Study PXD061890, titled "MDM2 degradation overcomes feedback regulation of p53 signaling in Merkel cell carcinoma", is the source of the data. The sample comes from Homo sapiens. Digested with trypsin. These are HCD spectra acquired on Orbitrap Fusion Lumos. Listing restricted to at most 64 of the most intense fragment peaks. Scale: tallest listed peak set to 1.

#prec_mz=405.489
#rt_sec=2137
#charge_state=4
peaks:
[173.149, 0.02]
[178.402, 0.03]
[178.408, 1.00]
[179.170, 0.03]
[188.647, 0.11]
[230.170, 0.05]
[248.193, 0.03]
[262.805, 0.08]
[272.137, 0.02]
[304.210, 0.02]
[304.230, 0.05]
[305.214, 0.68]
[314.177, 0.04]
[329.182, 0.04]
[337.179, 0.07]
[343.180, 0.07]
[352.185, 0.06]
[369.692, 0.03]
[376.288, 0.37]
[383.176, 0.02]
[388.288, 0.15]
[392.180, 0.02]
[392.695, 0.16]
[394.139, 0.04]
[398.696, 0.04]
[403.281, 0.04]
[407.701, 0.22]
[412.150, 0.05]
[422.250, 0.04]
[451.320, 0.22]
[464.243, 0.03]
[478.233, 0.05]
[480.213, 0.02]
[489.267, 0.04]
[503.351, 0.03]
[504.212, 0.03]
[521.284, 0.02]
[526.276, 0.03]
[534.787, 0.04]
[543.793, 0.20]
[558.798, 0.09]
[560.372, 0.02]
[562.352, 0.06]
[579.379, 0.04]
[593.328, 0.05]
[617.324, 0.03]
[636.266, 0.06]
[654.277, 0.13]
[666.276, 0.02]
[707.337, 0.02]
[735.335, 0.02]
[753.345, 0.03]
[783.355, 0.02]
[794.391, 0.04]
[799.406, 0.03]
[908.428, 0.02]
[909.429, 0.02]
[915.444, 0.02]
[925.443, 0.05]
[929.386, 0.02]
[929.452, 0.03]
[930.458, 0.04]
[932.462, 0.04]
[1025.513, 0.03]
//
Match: [+304.2071]-VVGSELIQK[+304.2071] with a calcium ion in place of two protons (+37.947 Da) (unlocalised), 0.60
Fragment matches:
tag ion 305.214
a1+ 376.288
y1+ 451.320
y7++ 558.798
y2-NH3+ 562.352
y2+ 579.379
y4++ 403.281
b2+ 503.351
y6-H2O++ 521.284
b3+ 560.372